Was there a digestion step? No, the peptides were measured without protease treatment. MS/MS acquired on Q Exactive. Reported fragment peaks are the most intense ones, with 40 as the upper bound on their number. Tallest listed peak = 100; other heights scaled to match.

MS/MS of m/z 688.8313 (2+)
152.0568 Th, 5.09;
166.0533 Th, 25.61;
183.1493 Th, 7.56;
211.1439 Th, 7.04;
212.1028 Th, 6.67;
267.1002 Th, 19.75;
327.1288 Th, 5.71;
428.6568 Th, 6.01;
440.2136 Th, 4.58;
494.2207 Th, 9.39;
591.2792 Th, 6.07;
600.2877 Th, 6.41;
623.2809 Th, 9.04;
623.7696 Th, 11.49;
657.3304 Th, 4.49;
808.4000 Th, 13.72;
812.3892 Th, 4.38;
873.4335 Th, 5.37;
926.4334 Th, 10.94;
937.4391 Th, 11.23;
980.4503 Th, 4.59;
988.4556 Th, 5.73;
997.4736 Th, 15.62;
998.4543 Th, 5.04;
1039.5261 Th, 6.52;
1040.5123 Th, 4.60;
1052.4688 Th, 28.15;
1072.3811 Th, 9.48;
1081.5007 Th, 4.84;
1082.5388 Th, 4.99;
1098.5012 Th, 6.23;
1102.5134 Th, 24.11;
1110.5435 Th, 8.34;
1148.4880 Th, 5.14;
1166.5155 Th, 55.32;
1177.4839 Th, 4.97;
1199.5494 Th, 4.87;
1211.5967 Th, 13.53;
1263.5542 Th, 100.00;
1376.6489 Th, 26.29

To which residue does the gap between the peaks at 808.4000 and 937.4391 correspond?
Gap of 129.0391 observed, consistent with residue mass 129.0426 for glutamate (E).

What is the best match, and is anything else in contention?
LPNDETRVNATM(ox)
Assignment confidence: 0.99

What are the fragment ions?
- y1+, 166.0533
- a2+, 183.1493
- b2+, 211.1439
- int(PN), 212.1028
- y2+, 267.1002
- int(PND), 327.1288
- b4+, 440.2136
- y11-H2O++, 623.2809
- y11-NH3++, 623.7696
- y7+, 808.4000
- y8+, 937.4391
- b9+, 1039.5261
- y9+, 1052.4688
- y10-CH4SO+, 1102.5134
- b10+, 1110.5435
- y10-H2O+, 1148.4880
- y10+, 1166.5155
- b11+, 1211.5967
- y11+, 1263.5542
- prec+, 1376.6489

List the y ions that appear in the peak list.
y1, y2, y7, y8, y9, y10 and y11.

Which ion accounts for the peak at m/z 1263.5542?
At m/z 1263.5542: y11+, corresponding to the last 11 residues (PNDETRVNATM), charge 1+.